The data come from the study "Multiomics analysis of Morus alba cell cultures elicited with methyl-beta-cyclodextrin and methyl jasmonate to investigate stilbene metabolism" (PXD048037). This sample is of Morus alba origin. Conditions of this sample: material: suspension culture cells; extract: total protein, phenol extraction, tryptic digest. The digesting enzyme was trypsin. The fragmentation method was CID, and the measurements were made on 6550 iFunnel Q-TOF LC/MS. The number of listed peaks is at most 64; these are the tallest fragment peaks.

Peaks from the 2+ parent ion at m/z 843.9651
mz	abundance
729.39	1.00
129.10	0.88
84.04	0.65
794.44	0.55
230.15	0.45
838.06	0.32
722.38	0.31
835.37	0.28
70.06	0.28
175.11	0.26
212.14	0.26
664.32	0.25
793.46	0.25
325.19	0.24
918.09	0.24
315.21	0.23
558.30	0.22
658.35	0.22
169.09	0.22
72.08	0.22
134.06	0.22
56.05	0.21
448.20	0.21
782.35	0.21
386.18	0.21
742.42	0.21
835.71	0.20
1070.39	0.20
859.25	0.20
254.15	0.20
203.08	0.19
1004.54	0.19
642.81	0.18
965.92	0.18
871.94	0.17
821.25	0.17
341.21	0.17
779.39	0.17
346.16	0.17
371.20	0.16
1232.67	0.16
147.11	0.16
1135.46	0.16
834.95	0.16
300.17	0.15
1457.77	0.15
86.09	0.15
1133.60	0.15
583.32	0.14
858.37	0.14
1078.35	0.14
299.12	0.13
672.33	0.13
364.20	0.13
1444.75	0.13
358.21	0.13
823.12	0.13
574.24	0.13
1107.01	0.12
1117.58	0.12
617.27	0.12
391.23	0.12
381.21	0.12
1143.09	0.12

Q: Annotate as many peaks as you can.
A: imm P 70.06 | imm V 72.08 | imm E-H2O 84.04 | imm L/I 86.09 | y1-H2O 129.10 | b2-H2O 212.14 | b2 230.15 | y3 315.21 | internal PAGV 325.19 | b4-NH3 381.21 | internal AGWA 386.18 | y5 558.30 | b14^2 722.38 | y14^2 729.39 | y7 742.42 | p-H2O^2 834.95 | y9 1004.54 | y10 1133.60 | y11 1232.67 | y14 1457.77

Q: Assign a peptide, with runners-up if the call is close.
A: TKPAGVEYVIAGWAPK
Certainty: almost certain

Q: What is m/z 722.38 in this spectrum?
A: The peak at m/z 722.38 comes from b14^2, that is, the first 14 residues (TKPAGVEYVIAGWA), charge 2+.

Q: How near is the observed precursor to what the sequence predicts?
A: The deviation from the calculated m/z of 843.9643 is +0.9 ppm.

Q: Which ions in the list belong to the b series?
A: b2 and b14.